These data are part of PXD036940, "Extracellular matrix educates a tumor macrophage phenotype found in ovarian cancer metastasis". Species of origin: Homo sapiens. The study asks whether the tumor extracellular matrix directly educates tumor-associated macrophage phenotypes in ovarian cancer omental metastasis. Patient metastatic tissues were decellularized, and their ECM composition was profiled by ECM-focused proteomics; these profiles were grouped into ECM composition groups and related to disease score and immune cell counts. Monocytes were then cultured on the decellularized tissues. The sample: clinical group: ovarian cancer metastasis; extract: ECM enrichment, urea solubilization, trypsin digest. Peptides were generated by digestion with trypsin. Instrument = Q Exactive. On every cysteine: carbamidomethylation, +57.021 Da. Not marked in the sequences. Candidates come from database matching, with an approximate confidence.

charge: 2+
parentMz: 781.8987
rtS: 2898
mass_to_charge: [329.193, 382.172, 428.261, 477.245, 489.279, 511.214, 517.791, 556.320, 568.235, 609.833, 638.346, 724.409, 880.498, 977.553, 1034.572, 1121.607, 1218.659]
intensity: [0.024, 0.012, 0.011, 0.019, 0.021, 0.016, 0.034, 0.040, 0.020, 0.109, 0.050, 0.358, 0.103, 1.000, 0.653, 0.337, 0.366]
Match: GETGPSGPVGPAGAVGPR
Confidence in the match: 0.99
Modifications: none
Precursor mass error: -1.3 ppm
Share of listed intensity explained: 99%
Cleavages seen: 10 of 17
Protein match: Collagen alpha-2(I) chain (COL1A2, P08123)
Protein positions: 979-996
Species: Homo sapiens
Measured neutral mass: 1561.783 Da
Stretches of unproven order: G1-T3, V9-G10, P11-A12, G13-A14, G16-R18
Annotated peaks:
  977.553 y11
  1034.572 y12
  1218.659 y14
  724.409 y8
  1121.607 y13
  609.833 y14^2
  880.498 y10
  638.346 y15^2
  556.320 y6
  517.791 y12^2
  329.193 y3
  489.279 y11^2
  568.235 b7-18
  511.214 b6-18
  428.261 y4